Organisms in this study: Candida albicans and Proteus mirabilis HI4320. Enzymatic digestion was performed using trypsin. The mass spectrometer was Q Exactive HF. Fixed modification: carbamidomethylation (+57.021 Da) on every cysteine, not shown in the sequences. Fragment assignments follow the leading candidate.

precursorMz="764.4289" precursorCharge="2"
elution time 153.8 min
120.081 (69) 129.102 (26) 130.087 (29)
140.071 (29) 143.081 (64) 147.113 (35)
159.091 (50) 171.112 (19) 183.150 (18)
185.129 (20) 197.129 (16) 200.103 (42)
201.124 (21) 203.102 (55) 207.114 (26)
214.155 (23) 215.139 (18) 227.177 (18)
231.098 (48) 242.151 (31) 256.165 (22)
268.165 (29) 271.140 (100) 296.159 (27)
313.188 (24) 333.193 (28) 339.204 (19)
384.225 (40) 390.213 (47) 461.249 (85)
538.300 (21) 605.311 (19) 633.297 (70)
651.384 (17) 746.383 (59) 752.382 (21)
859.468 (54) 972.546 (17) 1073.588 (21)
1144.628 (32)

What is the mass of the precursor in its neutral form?
Taking the proton mass 1.00728 off the m/z and then multiplying by 2 gives 1526.843 Da.

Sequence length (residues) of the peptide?
Residue count: 15.

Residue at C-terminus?
K (lysine).

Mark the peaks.
- 271.140: b3
- 461.249: y4
- 633.297: y6
- 143.081: b2
- 746.383: y7
- 859.468: y8
- 159.091: immonium W
- 390.213: y3
- 200.103: internal AQ
- 384.225: b4
- 147.113: y1
- 1144.628: y11
- 242.151: internal QL
- 130.087: y1-NH3
- 333.193: y2
- 129.102: y1-H2O
- 313.188: internal AQL
- 214.155: internal QL-CO
- 538.300: b6-H2O
- 1073.588: y10
- 185.129: internal LA
- 171.112: internal LG
- 227.177: internal IL
- 215.139: internal TI
- 972.546: y9
- 651.384: b7-H2O
- 197.129: internal TI-H2O

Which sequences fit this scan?
AAQLATILLGDAGWK
Probability correct: 99%

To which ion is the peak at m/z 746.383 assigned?
The peak at m/z 746.383 comes from y7, that is, the last 7 residues (LGDAGWK), charge 1+.

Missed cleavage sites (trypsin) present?
None were missed.

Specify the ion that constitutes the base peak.
Identity of m/z 271.140: b3 - the first 3 residues (AAQ), charge 1+.

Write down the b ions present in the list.
b2, b3 and b4.